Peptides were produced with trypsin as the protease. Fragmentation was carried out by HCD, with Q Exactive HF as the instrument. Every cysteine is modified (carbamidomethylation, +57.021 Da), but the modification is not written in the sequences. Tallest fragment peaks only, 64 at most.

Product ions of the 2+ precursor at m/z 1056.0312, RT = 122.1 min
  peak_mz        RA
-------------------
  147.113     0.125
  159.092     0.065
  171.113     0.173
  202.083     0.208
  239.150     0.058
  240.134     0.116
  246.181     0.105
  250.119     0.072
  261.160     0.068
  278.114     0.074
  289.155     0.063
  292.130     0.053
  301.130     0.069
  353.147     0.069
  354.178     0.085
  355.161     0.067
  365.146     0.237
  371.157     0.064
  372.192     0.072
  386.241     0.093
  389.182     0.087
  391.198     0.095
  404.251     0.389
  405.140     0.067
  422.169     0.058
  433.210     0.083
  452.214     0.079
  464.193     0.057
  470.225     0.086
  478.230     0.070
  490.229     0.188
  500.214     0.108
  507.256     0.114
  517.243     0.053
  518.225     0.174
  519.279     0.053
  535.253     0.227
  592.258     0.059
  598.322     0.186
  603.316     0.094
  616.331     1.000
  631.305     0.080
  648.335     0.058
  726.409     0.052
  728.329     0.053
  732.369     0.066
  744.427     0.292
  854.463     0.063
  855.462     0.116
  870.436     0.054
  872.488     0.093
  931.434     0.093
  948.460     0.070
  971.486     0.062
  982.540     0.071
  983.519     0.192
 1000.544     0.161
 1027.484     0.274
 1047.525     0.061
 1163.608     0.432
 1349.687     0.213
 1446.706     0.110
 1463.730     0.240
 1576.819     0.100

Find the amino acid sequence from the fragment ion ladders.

Precursor m/z 1056.0312 at 2+ works out to 2110.048 Da neutral mass.

Take water plus a proton (19.018) as the start and read the y series from the C-terminus:
y1 147.113: +128.095 = K
y2 246.181: +99.068 = V
y4 404.251: +158.070 = a mass that would fit A + S, or G + T
y5 519.279: +115.028 = D
y6 616.331: +97.052 = P
y7 744.427: +128.096 = K
y8 872.488: +128.061 = Q
y9 1000.544: +128.056 = Q
y10 1163.608: +163.064 = Y
y11 1349.687: +186.079 = W
y12 1463.730: +114.043 = N
y13 1576.819: +113.089 = L/I
What remains between the final y ion and the whole peptide (MH+)? 534.24 = a gap, left open

Reading the b ions from the N-terminus, with a proton (1.007) as the start:
b2 171.113: +170.106 = a mass that would fit A + V, or G + L/I
b4 372.192: +201.079 = a mass that would fit N + S
b5 535.253: +163.061 = Y
b6 648.335: +113.082 = L/I
b8 948.460: +300.125 = a mass that would fit H + Y, or N + W

Sequence with mass gaps: [gap 170.106][gap 201.079]YLNWYQQKPD[gap 158.070]VK. L is written for L/I.

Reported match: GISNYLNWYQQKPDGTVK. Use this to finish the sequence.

GI weighs 170.106, for the gap of 170.106.
SN weighs 201.075, for the gap of 201.079.
GT weighs 158.069, for the gap of 158.070.
Total: 2110.048 Da calculated, 2110.048 Da from the precursor.

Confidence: 0.99
Fragment annotation:
mz,ion
147.11,y1
159.09,imm W
171.11,b2
202.08,internal SN
240.13,b3-H2O
246.18,y2
250.12,internal NY-CO
278.11,internal NY
292.13,internal YQ
301.13,internal NW
354.18,b4-H2O
355.16,b4-NH3
365.15,internal SNY
371.16,internal PDGT
372.19,b4
386.24,y4-H2O
391.20,internal NYL
404.25,y4
464.19,internal NWY
470.23,internal PDGTV
478.23,internal ISNY
507.26,a5
517.24,b5-H2O
518.23,b5-NH3
519.28,y5
535.25,b5
598.32,y6-H2O
616.33,y6
631.31,b6-NH3
648.34,b6
726.41,y7-H2O
732.37,y12^2+
744.43,y7
855.46,y8-NH3
870.44,y14^2+
872.49,y8
931.43,b8-NH3
948.46,b8
982.54,y9-H2O
983.52,y9-NH3
1000.54,y9
1047.53,precursor-NH3^2+
1163.61,y10
1349.69,y11
1446.71,y12-NH3
1463.73,y12
1576.82,y13